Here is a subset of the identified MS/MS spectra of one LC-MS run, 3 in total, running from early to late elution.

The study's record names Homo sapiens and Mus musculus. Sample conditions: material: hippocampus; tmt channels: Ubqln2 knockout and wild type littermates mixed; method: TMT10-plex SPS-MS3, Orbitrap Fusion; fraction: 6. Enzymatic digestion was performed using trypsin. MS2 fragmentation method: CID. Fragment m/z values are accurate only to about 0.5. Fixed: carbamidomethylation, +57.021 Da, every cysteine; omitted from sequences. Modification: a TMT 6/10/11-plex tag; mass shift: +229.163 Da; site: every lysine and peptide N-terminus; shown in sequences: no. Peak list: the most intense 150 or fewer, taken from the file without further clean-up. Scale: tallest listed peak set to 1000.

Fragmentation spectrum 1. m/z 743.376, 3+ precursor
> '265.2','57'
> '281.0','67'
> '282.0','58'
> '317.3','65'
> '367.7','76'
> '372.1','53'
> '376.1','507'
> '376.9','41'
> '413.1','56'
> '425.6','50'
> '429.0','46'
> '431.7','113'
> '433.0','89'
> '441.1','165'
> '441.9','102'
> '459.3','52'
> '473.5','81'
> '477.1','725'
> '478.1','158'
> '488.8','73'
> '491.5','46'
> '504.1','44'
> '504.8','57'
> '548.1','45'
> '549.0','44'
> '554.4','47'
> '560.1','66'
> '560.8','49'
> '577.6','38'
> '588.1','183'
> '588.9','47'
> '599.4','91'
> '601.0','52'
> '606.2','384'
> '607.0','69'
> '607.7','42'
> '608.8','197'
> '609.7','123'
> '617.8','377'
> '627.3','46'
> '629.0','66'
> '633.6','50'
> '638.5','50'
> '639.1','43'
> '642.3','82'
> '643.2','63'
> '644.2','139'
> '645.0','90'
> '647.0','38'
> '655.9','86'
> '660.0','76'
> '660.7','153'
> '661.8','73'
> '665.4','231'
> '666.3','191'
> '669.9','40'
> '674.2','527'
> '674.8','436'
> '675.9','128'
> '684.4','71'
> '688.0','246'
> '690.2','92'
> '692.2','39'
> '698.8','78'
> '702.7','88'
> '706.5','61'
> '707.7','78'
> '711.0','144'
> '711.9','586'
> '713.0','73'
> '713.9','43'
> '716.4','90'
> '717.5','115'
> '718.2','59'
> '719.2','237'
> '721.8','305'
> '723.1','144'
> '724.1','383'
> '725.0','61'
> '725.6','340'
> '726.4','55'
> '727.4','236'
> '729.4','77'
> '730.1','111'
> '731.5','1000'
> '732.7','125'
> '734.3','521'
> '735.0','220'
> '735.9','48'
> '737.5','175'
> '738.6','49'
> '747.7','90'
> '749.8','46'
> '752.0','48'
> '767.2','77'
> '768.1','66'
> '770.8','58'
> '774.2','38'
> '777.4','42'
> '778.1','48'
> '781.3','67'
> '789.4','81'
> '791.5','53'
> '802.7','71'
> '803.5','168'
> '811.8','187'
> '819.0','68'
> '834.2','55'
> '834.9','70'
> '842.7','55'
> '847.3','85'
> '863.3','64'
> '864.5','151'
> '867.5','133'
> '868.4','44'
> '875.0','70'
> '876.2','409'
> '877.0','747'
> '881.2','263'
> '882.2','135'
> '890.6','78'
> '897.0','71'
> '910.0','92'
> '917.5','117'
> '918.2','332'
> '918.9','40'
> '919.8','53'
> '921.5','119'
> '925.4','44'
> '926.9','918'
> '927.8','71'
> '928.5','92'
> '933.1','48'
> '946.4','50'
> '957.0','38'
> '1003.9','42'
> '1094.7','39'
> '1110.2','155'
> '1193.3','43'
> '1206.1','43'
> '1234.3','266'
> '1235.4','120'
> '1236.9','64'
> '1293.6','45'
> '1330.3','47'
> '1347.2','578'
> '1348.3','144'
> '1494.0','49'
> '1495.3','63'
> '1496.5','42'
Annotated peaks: 376.1 y1 | 477.1 y2 | 606.2 y3 | 734.3 y4 | 881.2 y5 | 441.1 y5²⁺ | 655.9 y9²⁺ | 770.8 y11²⁺ | 688.0 b4 | 918.2 b6 | 1234.3 b9 | 617.8 b9²⁺ | 674.2 b10²⁺ | 747.7 b11²⁺ | 811.8 b12²⁺ | 876.2 b13²⁺ | 926.9 b14²⁺ | 588.1 y3-H2O | 737.5 parent-H2O³⁺ | 478.1 y2 13C | 607.0 y3 13C | 882.2 y5 13C | 1235.4 b9 13C
Ranked matches:
- QDSQTENSDIFQETK	99%
Modifications: only the fixed ones
Formula: C88[13C]8H152N22[15N]2O36

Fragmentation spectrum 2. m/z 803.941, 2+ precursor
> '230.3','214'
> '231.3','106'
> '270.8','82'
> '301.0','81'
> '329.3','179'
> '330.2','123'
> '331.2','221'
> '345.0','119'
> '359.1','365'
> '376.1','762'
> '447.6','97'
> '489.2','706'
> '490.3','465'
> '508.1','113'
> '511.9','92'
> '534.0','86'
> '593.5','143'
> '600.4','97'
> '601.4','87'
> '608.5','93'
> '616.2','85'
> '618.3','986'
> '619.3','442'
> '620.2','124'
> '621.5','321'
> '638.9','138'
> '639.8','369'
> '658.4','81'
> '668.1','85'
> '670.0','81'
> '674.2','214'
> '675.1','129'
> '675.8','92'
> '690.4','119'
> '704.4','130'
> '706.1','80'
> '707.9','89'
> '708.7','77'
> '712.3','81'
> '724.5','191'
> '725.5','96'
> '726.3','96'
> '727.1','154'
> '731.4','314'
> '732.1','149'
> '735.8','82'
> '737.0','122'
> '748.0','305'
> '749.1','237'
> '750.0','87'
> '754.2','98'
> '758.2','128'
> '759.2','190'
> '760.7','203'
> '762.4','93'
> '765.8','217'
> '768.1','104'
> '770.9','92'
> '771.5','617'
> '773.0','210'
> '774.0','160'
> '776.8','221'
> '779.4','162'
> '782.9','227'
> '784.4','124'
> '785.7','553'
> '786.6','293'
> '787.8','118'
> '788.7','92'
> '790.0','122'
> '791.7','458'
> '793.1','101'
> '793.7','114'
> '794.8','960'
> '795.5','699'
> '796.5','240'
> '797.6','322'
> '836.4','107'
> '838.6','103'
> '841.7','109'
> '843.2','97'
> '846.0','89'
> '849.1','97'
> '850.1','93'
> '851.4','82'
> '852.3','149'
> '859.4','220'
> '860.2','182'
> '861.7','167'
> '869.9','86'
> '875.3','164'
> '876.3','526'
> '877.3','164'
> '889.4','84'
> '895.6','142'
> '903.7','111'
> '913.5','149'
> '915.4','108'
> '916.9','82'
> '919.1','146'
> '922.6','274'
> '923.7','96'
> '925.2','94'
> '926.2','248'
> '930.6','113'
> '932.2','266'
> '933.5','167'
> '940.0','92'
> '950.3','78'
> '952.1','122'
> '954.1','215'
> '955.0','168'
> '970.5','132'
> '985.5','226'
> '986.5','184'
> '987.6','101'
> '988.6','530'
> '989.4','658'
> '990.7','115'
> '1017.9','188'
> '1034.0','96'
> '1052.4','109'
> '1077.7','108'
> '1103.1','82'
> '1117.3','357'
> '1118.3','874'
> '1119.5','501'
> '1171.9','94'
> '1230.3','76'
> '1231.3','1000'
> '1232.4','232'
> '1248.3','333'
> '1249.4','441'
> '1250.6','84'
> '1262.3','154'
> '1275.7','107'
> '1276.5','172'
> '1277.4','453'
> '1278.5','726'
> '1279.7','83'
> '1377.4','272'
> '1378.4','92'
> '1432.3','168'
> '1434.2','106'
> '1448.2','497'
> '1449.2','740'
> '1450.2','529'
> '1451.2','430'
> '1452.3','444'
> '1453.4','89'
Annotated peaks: 376.1 y1 | 489.2 y2 | 618.3 y3 | 731.4 y4 | 988.6 y6 | 1117.3 y7 | 1248.3 y8 | 359.1 b1 | 876.3 b5 | 989.4 b6 | 1118.3 b7 | 1230.3 y8-H2O | 331.2 a1 | 859.4 y5 or b5-NH3 | 794.8 parent-H2O²⁺ | 877.3 b5 13C | 1119.5 b7 13C
Ranked matches:
- EMEEQIEIK	99%
Modifications: only the fixed ones
Formula: C64[13C]8H121N13[15N]2O23S

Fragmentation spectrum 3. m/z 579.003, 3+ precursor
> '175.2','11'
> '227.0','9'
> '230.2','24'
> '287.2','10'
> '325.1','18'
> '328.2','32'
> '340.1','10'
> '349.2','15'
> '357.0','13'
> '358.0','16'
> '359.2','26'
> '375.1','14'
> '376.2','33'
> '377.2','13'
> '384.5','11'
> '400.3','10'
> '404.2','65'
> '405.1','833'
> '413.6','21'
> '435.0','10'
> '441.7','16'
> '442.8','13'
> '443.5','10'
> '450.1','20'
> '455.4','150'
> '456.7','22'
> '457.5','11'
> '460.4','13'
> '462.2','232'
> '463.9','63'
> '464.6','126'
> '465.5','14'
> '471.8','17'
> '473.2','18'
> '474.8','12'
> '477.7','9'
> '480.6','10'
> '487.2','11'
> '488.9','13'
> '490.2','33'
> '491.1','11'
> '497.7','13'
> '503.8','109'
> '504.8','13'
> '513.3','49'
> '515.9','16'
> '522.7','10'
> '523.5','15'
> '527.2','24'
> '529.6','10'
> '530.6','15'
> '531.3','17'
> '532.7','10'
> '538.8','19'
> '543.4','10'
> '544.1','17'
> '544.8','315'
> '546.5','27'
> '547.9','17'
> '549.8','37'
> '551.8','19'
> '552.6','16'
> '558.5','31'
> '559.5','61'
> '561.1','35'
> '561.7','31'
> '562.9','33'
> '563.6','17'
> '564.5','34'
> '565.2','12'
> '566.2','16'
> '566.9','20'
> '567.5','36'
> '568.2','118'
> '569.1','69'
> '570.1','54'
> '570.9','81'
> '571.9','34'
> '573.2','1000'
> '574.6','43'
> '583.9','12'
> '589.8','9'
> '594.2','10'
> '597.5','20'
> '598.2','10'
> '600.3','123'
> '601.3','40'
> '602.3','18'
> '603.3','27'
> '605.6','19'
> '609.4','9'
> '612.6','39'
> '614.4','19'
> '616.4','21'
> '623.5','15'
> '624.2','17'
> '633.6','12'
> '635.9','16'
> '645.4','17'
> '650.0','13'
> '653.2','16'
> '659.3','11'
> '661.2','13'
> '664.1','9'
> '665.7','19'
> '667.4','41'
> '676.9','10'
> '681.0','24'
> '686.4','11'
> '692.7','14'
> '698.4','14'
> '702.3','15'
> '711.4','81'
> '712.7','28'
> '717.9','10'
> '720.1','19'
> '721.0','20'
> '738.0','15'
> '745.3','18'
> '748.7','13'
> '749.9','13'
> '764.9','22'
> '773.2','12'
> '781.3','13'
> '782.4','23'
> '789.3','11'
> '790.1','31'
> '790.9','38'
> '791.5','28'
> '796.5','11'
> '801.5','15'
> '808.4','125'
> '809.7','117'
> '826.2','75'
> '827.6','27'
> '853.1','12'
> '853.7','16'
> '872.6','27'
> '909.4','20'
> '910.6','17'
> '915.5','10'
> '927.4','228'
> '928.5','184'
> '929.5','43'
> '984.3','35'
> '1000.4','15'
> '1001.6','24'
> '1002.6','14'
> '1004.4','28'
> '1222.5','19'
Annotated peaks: 359.2 y3 | 711.4 y7 | 808.4 y8 | 405.1 y8²⁺ | 568.2 y11²⁺ | 600.3 b4 | 927.4 b7 | 464.6 b7²⁺ | 503.8 b8-H2O²⁺ | 455.4 y9²⁺ or b7-H2O²⁺ | 573.2 parent-H2O³⁺ | 601.3 b4 13C
Ranked matches:
- ALVSPETPPTPGALR	99%
Modifications: only the fixed ones
Formula: C75[13C]4H132N19[15N]O23